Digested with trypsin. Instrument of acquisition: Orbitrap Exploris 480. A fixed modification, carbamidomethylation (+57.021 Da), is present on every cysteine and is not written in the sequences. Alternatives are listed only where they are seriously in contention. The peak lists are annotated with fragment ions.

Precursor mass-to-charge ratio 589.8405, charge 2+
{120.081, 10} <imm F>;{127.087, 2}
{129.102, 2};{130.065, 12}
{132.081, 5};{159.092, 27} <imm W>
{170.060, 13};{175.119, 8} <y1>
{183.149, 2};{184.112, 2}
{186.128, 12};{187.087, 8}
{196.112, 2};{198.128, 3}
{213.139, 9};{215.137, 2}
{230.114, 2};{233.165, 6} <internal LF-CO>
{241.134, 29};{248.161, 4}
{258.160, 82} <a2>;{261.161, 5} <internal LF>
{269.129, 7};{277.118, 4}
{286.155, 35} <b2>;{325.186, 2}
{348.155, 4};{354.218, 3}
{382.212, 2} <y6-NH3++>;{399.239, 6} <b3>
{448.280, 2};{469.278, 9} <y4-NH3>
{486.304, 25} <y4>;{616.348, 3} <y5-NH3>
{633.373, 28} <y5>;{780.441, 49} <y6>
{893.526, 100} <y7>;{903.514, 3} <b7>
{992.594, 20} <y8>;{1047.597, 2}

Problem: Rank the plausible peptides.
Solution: WVLFFPITR
Estimated confidence: 0.99